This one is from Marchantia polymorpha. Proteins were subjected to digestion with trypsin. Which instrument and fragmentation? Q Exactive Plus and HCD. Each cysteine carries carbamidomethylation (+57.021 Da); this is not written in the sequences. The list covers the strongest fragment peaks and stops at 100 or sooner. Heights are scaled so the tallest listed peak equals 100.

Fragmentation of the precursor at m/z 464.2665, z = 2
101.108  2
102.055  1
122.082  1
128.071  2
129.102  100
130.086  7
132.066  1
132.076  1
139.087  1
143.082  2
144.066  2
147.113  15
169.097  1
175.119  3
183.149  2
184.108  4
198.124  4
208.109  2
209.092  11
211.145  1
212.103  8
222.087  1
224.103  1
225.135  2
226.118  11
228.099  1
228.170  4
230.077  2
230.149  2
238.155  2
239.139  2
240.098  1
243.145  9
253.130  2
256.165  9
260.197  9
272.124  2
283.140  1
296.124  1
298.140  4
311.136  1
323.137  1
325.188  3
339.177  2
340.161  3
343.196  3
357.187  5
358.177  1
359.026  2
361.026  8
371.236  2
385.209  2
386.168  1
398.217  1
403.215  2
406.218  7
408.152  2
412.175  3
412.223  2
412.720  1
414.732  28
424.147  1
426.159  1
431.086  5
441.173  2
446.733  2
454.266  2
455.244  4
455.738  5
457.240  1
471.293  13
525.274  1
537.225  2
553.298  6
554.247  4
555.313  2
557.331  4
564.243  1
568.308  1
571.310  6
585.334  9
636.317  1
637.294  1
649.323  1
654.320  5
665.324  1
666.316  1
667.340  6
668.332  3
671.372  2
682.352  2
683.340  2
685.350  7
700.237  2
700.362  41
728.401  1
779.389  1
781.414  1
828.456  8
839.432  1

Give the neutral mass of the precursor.
Using (m/z − 1.00728) × 2, the mass is 926.518 Da.

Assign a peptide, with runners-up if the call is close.
VKDNPNLK 99%

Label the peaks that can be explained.
129.102 -> y1-H2O; 700.362 -> y6; 414.732 -> y7(2+); 147.113 -> y1; 471.293 -> y4; 260.197 -> y2; 585.334 -> y5; 828.456 -> y7; 130.086 -> y1-NH3; 406.218 -> y7-NH3(2+); 228.170 -> b2; 343.196 -> b3; 668.332 -> b6; 325.188 -> b3-H2O; 682.352 -> y6-H2O; 683.340 -> y6-NH3; 454.266 -> y4-NH3; 441.173 -> int DNPN; 101.108 -> immonium K; 781.414 -> b7; 457.240 -> b4; 211.145 -> b2-NH3; 568.308 -> y5-NH3

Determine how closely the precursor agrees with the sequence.
The computed m/z is 464.2665; the error is therefore -0.1 ppm.

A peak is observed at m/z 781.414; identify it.
The ion b7 gives the peak at m/z 781.414; it corresponds to the first 7 residues (VKDNPNL), charge 1+.

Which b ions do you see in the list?
b2, b3, b4, b6 and b7.

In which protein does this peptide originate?
peptidylprolyl isomerase (AXG93_3818s1590, A0A176VH22), residues 303 to 310; number of other genes with the same peptide: 1.